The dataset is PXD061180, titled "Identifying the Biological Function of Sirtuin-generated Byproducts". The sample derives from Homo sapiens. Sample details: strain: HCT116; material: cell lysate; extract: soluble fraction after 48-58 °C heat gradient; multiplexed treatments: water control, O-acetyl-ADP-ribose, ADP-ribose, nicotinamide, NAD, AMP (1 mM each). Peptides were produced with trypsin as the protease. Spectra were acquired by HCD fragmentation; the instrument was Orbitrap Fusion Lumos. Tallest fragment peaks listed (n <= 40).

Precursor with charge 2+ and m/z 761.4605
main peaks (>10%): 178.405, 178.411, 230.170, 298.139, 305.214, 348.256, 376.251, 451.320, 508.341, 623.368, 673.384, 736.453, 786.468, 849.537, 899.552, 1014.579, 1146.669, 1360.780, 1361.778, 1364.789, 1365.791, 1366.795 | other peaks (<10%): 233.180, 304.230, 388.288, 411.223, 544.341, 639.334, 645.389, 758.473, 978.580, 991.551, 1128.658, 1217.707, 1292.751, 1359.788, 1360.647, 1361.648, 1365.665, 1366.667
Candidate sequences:
* (+304.21)-APAEILN(+0.98)GK(+304.21), probability 99%
Formula: C56[13C]14H118N12[15N]4O20 | Explained intensity: 75% | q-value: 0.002 | Taxon: Homo sapiens | Stretches of unproven order: P2-A3
Annotation: internal PAE (298.139) | whole tag (305.214) | a1 (348.256) | b1 (376.251) | internal PAEI (411.223) | y1 (451.320) | y2 (508.341) | b3 (544.341) | y3 (623.368) | internal PAEILN(+0.98) (639.334) | a4 (645.389) | b4 (673.384) | y4 (736.453) | a5 (758.473) | b5 (786.468) | y5 (849.537) | b6 (899.552) | y6 (978.580) | b7 (1014.579) | y8-H2O (1128.658) | y8 (1146.669)